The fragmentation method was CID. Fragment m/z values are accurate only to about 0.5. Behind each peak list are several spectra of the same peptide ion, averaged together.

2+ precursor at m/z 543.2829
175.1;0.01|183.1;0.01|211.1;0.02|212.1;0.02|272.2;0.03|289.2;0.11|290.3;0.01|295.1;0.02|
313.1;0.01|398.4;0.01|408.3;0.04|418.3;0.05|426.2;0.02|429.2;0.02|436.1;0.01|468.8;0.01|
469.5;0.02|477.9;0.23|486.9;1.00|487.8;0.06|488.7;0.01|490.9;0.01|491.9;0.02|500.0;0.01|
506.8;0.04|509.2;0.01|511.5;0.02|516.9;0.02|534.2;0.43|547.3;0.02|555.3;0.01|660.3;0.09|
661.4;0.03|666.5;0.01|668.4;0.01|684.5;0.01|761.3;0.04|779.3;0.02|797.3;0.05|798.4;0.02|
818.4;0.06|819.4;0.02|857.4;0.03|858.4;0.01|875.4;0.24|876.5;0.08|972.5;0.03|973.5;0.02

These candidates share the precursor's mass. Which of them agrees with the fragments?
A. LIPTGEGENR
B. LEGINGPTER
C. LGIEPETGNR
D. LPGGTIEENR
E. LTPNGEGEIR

Candidate D, LPGGTIEENR.

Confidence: confident
Explained peaks: [(272.2, "y2-NH3"), (289.2, "y2"), (408.3, "b5-H2O"), (418.3, "y3"), (429.2, "y8-H2O 2+"), (477.9, "y9-H2O 2+"), (486.9, "y9 2+"), (534.2, "p-H2O 2+"), (660.3, "y5"), (661.4, "y5 iso1"), (761.3, "y6"), (779.3, "b8-H2O"), (797.3, "b8"), (798.4, "b8 iso1"), (818.4, "y7"), (819.4, "y7 iso1"), (857.4, "y8-H2O"), (875.4, "y8"), (876.5, "y8 iso1"), (972.5, "y9"), (973.5, "y9 iso1")]